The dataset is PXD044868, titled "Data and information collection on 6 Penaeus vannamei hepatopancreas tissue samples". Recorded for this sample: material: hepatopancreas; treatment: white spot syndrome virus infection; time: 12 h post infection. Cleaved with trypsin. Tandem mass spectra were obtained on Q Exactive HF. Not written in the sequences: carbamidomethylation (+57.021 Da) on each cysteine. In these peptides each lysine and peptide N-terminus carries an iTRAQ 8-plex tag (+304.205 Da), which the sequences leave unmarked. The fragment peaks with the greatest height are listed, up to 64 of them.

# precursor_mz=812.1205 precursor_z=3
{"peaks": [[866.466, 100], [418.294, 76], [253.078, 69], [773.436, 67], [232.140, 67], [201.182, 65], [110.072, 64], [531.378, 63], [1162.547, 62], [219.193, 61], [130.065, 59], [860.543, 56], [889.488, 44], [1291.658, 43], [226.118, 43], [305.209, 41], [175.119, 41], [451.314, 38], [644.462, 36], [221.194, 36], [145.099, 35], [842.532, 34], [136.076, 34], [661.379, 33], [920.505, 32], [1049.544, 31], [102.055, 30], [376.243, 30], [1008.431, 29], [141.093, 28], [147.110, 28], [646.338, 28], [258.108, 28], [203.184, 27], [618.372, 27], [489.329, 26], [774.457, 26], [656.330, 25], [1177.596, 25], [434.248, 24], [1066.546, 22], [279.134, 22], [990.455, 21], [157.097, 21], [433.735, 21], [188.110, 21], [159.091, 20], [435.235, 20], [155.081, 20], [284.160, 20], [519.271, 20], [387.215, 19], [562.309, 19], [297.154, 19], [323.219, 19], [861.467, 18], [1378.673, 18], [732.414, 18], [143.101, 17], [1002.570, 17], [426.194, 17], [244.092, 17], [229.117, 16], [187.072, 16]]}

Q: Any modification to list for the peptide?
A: None.

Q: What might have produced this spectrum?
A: {"LILESPVSPGAAEPLHMVNR": 0.99}

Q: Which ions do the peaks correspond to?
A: 102.06 = immonium E, 110.07 = immonium H, 175.12 = y1, 226.12 = internal-PGA, 284.16 = internal-SPV, 297.15 = internal-PGAA, 418.29 = b1, 433.74 = y7 2+, 519.27 = y4, 531.38 = b2, 644.46 = b3, 646.34 = y12 2+, 656.33 = y5, 842.53 = b5-H2O, 860.54 = b5, 866.47 = y7, 1066.55 = y9, 1177.60 = y11-NH3, 1291.66 = y12, 1378.67 = y13

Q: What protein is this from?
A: Peptidase M13 N-terminal domain-containing protein (C7M84_011757, A0A423T0G7), residues 388 to 407.

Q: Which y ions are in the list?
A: y1, y4, y5, y7, y9, y12 and y13.